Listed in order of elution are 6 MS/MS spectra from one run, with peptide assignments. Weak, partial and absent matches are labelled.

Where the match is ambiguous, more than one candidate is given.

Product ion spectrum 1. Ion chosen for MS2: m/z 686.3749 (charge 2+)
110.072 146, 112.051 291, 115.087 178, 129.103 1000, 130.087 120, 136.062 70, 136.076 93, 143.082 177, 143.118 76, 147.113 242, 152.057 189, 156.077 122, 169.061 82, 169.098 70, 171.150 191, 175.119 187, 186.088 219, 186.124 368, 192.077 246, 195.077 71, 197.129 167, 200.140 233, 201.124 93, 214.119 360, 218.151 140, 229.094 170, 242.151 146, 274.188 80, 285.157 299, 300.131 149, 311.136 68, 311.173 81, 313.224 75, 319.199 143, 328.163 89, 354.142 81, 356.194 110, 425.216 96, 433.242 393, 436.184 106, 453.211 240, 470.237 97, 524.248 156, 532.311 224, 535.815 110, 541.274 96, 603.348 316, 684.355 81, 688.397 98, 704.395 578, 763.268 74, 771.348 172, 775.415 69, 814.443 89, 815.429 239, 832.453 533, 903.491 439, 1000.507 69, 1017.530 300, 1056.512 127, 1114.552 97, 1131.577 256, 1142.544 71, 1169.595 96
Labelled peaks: none
Hits: no reliable match

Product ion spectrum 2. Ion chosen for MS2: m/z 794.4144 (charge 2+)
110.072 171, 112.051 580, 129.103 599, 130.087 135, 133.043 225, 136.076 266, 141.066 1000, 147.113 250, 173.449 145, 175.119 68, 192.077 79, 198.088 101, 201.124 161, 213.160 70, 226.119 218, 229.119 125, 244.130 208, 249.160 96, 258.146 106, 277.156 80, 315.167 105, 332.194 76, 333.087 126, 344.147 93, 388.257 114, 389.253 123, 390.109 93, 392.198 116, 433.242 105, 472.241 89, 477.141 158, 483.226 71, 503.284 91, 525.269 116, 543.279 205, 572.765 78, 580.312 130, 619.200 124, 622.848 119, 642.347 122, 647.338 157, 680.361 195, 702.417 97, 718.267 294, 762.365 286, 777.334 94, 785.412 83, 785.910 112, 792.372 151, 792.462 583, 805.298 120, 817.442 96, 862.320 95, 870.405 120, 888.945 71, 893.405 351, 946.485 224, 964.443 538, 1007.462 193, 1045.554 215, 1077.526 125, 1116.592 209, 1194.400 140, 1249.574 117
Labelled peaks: 175.119 (y1) | 201.124 (a2) | 229.119 (b2) | 344.147 (b3) | 622.848 (y11(2+)) | 642.347 (b6) | 680.361 (y12(2+)) | 702.417 (y6) | 785.412 (parent-18(2+)) | 785.910 (parent-17(2+)) | 946.485 (y8)
Hits:
* DIDGLKDELTAIER - likely

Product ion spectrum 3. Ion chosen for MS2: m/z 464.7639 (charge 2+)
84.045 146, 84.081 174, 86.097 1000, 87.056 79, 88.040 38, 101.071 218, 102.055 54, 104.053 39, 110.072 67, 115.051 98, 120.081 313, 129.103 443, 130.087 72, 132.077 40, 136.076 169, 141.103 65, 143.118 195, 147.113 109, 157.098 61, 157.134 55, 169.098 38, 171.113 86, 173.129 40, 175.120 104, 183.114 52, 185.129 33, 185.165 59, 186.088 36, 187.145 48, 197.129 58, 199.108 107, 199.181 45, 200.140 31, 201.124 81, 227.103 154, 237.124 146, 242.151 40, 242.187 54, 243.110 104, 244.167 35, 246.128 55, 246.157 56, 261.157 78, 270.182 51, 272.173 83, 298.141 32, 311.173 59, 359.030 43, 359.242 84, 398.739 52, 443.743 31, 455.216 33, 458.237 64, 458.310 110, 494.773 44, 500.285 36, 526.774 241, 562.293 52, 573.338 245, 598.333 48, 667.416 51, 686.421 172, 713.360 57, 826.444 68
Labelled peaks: 84.045 (immonium Q-17) | 86.097 (immonium L/I) | 87.056 (a2) | 88.040 (immonium D) | 101.071 (immonium Q) | 115.051 (b2) | 175.120 (y1) | 243.110 (b3) | 246.157 (y2) | 359.242 (y3) | 398.739 (y7-18(2+)) | 458.310 (y4) | 573.338 (y5) | 686.421 (y6)
Hits:
* GGQLDVLAR - probable
Bond coverage: 7 of 8
Likely interfering peptide: VGIAPEIDTHVNK (3+, m/z 464.92): 147.113 (y1) | 157.098 (b2) | 261.157 (y2) | 270.182 (b3) | 598.333 (y5) | 713.360 (y6) | 826.444 (y7)

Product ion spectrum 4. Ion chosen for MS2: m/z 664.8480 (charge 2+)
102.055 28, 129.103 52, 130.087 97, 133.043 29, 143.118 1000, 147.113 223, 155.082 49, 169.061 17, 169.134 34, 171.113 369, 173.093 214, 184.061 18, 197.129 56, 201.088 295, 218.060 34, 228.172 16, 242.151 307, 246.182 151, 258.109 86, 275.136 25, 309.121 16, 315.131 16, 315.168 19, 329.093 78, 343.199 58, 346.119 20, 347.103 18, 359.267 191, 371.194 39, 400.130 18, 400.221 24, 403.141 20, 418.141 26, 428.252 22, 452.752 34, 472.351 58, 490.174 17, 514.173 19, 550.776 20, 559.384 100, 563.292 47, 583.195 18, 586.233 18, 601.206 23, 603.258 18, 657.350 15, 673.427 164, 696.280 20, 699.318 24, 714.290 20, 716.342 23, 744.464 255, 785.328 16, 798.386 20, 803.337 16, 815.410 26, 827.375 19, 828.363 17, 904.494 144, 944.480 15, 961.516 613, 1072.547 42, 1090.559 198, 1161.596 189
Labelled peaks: none
Hits: unassigned

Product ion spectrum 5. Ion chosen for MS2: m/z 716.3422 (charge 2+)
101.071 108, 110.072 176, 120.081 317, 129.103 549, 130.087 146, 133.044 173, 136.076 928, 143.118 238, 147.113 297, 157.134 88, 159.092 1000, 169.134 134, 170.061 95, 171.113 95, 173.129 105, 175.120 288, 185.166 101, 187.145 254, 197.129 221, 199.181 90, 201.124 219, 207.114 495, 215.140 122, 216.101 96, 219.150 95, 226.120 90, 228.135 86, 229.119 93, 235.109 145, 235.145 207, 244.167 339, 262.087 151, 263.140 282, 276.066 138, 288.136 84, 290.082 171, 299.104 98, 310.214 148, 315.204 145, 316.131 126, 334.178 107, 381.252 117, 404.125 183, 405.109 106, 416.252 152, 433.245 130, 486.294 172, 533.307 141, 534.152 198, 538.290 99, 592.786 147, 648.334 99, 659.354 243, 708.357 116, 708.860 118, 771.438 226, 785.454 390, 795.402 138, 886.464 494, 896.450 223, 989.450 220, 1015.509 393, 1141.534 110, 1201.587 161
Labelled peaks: 101.071 (immonium Q) | 129.103 (y1-18) | 130.087 (y1-17) | 133.044 (a1) | 147.113 (y1) | 276.066 (b2) | 405.109 (b3) | 534.152 (b4) | 785.454 (y7)
Hits:
* C(+57.02)DEEIPQSVLNK - likely
Likely interfering peptide: C(+57.02)ENMTFDTGISR (2+, m/z 715.80): 175.120 (y1) | 290.082 (b2) | 404.125 (b3) | 533.307 (y5) | 648.334 (y6) | 795.402 (y7) | 896.450 (y8) | 1141.534 (y10)

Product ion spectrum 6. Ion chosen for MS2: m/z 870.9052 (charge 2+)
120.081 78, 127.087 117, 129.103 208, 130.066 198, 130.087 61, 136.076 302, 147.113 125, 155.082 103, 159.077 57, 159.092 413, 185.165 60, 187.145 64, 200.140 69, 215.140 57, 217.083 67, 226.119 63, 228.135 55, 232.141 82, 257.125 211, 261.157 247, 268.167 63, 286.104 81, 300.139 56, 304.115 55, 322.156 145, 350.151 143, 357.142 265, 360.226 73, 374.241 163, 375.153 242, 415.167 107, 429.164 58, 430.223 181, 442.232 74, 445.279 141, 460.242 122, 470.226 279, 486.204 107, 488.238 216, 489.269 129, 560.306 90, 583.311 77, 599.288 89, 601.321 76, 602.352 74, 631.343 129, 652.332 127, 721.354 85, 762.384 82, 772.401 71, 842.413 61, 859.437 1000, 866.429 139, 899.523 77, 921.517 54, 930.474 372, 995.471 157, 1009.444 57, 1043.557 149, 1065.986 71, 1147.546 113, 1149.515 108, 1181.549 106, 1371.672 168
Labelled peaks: 129.103 (y1-18) | 130.087 (y1-17) | 136.076 (immonium Y) | 147.113 (y1) | 159.092 (immonium W) | 322.156 (a2) | 350.151 (b2) | 374.241 (y3) | 430.223 (y7(2+)) | 486.204 (internal SPWD) | 489.269 (y4) | 772.401 (y6) | 842.413 (y7-17) | 859.437 (y7) | 1147.546 (y10)
Hits:
* WYMISNSSPWDNLK - probable
Bond coverage: 7 of 13

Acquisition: Proteins extracted from anaerobic cultures, FASP trypsin digestion (30 kDa filters), desalted; 1 µg peptides on XSelect CSH C18 nanoLC, 90 min gradient, Orbitrap Fusion DDA, HCD MS2 at 30,000 resolution, 5 m/z isolation window. Recorded for this sample: organism: mouse cecal microbiota; treatment: 100% U-13C glucose labelling; medium: deoxygenated M9 medium with 0.3 g/L sodium thioglycolate; setting: anaerobic incubation. Proteins were cut into peptides with trypsin. Fragmentation: HCD; instrument: Orbitrap Fusion Lumos.